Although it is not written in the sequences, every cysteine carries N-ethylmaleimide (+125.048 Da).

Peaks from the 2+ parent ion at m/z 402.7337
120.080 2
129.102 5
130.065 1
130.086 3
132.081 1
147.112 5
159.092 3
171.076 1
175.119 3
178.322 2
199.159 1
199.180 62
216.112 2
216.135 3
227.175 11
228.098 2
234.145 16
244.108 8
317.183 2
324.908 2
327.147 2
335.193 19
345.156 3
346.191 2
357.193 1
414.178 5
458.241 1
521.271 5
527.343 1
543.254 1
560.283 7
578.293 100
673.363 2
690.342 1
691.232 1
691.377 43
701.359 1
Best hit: LLGWTSK
Assignment confidence: confident
Could also be: none
Error: -1.6 ppm | Intensity explained: 92% | Backbone bonds with an ion: 6 of 6 | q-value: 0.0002 | Protein match: Uncharacterized protein (AAT19DRAFT_12656, A0A2T0AGV3) | Location: 5-11 | Taxon: Rhodotorula toruloides | Observed mass: 803.453 Da
Peaks accounted for: 129.10 y1-H2O; 130.09 y1-NH3; 147.11 y1; 159.09 imm(W); 199.18 a2; 216.11 GW-CO internal; 216.14 y2-H2O; 227.18 b2; 234.15 y2; 244.11 GW internal; 317.18 y3-H2O; 327.15 GWT-H2O internal; 335.19 y3; 345.16 GWT internal; 346.19 y6^2; 357.19 LGW internal; 458.24 LGWT internal; 521.27 y4; 560.28 y5-H2O; 578.29 y5; 673.36 y6-H2O; 691.38 y6

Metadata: Organisms in this study: Yarrowia lipolytica and Rhodotorula toruloides. Proteins were cut into peptides with trypsin. The peptide ions were fragmented by HCD.